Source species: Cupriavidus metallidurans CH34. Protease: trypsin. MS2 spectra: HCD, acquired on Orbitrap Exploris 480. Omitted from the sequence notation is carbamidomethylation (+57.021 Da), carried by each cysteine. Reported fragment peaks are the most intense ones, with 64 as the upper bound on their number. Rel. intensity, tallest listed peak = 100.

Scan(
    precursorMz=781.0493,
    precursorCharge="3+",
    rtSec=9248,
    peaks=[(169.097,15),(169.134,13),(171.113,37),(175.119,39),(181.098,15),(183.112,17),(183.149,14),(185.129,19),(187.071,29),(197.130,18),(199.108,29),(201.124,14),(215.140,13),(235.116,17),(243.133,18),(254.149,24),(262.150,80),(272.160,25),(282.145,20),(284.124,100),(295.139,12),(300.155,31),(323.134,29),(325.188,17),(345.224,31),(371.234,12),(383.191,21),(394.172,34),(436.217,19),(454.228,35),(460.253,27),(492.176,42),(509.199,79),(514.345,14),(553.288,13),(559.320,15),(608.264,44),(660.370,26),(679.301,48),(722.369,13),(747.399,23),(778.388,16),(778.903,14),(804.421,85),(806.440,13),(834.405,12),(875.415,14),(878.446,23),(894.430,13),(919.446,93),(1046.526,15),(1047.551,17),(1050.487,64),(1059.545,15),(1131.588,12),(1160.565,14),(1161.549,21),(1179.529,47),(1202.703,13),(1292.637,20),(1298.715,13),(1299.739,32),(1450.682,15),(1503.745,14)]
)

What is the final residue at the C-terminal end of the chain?
It is arginine (R).

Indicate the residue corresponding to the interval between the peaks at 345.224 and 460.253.
The peaks are 115.029 apart, matching aspartate (D) with residue mass 115.027.

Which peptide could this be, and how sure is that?
1. (pyro)-QNPADVAVLSALEMDGSTVDAVR 99%

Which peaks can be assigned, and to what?
PA internal = 169.10 | VA internal = 171.11 | y1 = 175.12 | LS-H2O internal = 183.11 | AL internal = 185.13 | AD internal = 187.07 | LS internal = 201.12 | LE-CO internal = 215.14 | LE internal = 243.13 | LSA-H2O internal = 254.15 | LSA internal = 272.16 | PAD internal = 284.12 | a3 = 295.14 | b3 = 323.13 | y3 = 345.22 | PADV internal = 383.19 | b4 = 394.17 | PADVA internal = 454.23 | y4 = 460.25 | b5-NH3 = 492.18 | b5 = 509.20 | y5 = 559.32 | b6 = 608.26 | y6 = 660.37 | b7 = 679.30 | y7 = 747.40 | y8 = 804.42 | y9 = 919.45 | y10 = 1050.49 | y11 = 1179.53 | y14 = 1450.68

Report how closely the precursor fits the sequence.
The theoretical value, m/z 781.0495, yields a relative error of -0.3 ppm.